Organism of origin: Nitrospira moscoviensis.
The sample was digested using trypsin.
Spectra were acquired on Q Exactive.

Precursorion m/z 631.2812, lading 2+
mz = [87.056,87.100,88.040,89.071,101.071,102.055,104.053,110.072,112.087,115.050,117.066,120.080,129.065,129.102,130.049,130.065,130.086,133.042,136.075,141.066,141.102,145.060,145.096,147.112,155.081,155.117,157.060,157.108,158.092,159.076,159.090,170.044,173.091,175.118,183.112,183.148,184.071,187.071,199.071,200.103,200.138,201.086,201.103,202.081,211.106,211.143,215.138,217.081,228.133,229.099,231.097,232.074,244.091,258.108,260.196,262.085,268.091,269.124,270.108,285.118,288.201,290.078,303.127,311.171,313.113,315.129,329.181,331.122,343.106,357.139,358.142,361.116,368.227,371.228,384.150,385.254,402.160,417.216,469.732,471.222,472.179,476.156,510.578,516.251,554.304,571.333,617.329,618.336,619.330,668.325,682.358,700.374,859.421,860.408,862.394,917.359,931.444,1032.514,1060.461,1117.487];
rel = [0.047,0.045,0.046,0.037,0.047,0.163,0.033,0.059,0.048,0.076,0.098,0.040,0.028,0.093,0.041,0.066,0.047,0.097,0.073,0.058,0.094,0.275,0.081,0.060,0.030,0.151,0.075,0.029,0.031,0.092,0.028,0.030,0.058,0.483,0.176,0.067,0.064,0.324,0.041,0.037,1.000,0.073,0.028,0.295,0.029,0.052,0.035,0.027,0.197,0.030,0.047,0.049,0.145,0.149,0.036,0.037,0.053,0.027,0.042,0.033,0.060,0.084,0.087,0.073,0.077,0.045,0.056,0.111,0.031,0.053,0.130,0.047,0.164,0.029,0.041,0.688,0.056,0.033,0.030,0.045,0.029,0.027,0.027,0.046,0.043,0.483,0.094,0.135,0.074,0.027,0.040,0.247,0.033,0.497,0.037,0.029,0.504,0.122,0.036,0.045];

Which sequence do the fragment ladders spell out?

The precursor sits at m/z 631.2812 with charge 2+, so the neutral mass is 1260.548 Da.

For the y series, read from the C-terminus and start from water plus a proton (19.018):
y1 175.118: +156.100 = R
y2 288.201: +113.083 = L/I
y3 385.254: +97.053 = P
y4 571.333: +186.079 = W
y5 700.374: +129.041 = E
y6 860.408: +160.034 = C(+57.02)
y7 931.444: +71.036 = A
From the last y ion to the intact peptide (MH+): 330.11 = residues left unassigned

We read the b series from the N-terminus, starting from a proton (1.007):
b2 145.060: +144.053 = possibly G + S
b3 202.081: +57.021 = G
b4 331.122: +129.041 = E
b5 402.160: +71.038 = A

Together the steps give (144.053 Da)GEAC[Carbamidomethyl]EWPLR, with each open stretch written as its mass. I and L are not distinguished.

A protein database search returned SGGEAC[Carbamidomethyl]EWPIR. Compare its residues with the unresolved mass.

Gap 144.053 -> SG (144.053)
Total: 1260.556 Da calculated, 1260.548 Da from the precursor.

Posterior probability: 99%
Ion assignments:
int. GG-CO	87.056
E immonium	102.055
R-NH3 immonium	112.087
int. GG	115.050
a2	117.066
C(cam) immonium	133.042
b2	145.060
y1-H2O	157.108
y1-NH3	158.092
int. GE-CO	159.076
W immonium	159.090
int. EA-CO	173.091
y1	175.118
int. PI-CO	183.148
b3-H2O	184.071
int. GE	187.071
int. EA	201.086
b3	202.081
int. PI	211.143
int. AC[Carbamidomethyl]	232.074
int. GGE	244.091
int. GEA	258.108
int. C[Carbamidomethyl]E-CO	262.085
y2	288.201
int. C[Carbamidomethyl]E	290.078
a4	303.127
b4-H2O	313.113
int. GGEA	315.129
b4	331.122
int. EAC[Carbamidomethyl]-H2O	343.106
int. EAC[Carbamidomethyl]	361.116
y3-NH3	368.227
b5-H2O	384.150
y3	385.254
b5	402.160
int. C[Carbamidomethyl]EW	476.156
y4-NH3	554.304
y4	571.333
y5-H2O	682.358
y5	700.374
y6	860.408
y7	931.444